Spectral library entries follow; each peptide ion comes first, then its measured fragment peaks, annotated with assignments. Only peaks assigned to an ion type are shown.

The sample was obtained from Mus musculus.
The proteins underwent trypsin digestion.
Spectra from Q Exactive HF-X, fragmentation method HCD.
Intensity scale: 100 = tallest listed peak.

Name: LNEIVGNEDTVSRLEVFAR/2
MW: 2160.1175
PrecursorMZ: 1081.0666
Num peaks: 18
175.119 58 y1+
228.134 33 b2+
357.177 50 b3+
393.223 13 y3+
470.266 20 b4+
492.295 31 y4+
589.340 57 y10++
646.855 16 y11++
734.414 9 y6+
902.977 26 y16++
967.508 11 y17++
984.460 12 b9+
1072.560 100 precursor-NH3++
1177.674 23 y10+
1575.782 24 y14-NH3+
1669.847 17 b15+
1674.851 13 y15-NH3+
1987.000 10 b18+
Reliability: 99%

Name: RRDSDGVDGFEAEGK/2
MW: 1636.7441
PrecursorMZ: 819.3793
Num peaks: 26
129.103 21 y1-H2O+
147.113 11 y1+
186.125 6 y2-H2O+
204.134 19 y2+
313.210 11 b2+
315.166 7 y3-H2O+
333.177 9 y3+
404.214 18 y4+
405.174 3 internal GFEA
410.228 3 b3-H2O+
428.237 13 b3+
451.211 11 b8++
515.251 3 y5-H2O+
533.262 7 y5+
612.284 6 b5-H2O+
613.268 12 b5-NH3+
617.773 12 b11++
630.295 38 b5+
717.818 29 b13++
737.346 96 y7+
810.375 67 precursor-H2O++
810.872 100 precursor-NH3++
901.412 55 b8+
1008.466 29 y10+
1210.525 11 y12+
1288.550 4 b12-NH3+
Reliability: 99%

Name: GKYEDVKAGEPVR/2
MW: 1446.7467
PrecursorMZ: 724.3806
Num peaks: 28
136.076 31 Imm-Y
175.119 94 y1+
186.124 68 b2+
293.114 9 internal YE
331.176 27 b3-H2O+
349.187 35 b3+
354.215 6 y3-NH3+
371.240 69 y3+
408.140 22 internal YED
428.255 6 y8++
478.229 23 b4+
550.289 11 y10++
557.305 59 y5+
593.254 32 b5+
628.341 93 y6+
631.822 68 y11++
664.328 12 a6+
692.324 34 b6+
756.436 100 y7+
820.424 16 b7+
855.504 52 y8+
891.461 14 b8+
970.531 52 y9+
1077.521 16 b10+
1082.544 5 y10-NH3+
1099.573 56 y10+
1262.641 44 y11+
1273.645 5 b12+
Reliability: 99%

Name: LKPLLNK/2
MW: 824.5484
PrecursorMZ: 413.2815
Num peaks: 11
70.066 7 Imm-P
84.081 76 Imm-K-NH3
86.097 21 Imm-L/I
129.102 100 y1-H2O+
147.113 5 y1+
225.160 3 b2-NH3+
242.186 6 b2+
261.156 6 y2+
292.691 4 y5++
374.240 5 y3+
584.377 20 y5+
Reliability: 95%

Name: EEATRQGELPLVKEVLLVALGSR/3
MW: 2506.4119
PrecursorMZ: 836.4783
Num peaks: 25
175.119 35 y1+
183.149 31 internal LP-CO
186.088 18 internal QG
211.144 27 internal LP
242.150 23 internal ALG
310.214 10 internal PLV
319.174 17 y3+
329.194 12 internal ATR
357.216 11 internal VKE
432.257 19 y4+
470.298 8 internal LVKE
503.293 42 y5+
556.269 28 b10++
592.873 19 y11++
602.364 59 y6+
662.355 10 b12++
715.456 72 y7+
790.909 43 b14++
927.599 57 y9+
1014.485 100 b9+
1056.647 94 y10+
1184.735 52 y11+
1224.624 55 b11+
1295.699 23 a12+
1323.692 68 b12+
Reliability: 99%

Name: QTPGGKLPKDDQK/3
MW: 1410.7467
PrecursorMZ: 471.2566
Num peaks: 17
129.102 100 y1-H2O+
147.113 42 y1+
202.119 24 a2+
212.103 57 b2-H2O+
257.161 23 y2-H2O+
258.145 33 y2-NH3+
275.172 26 y2+
340.197 23 internal PGGK
372.188 19 y3-H2O+
394.888 25 y11+++
453.284 23 internal PGGKL
543.304 19 y10++
591.827 45 y11++
633.323 5 y5+
730.374 40 y6+
843.456 7 y7+
1085.586 2 y10+
Reliability: 99%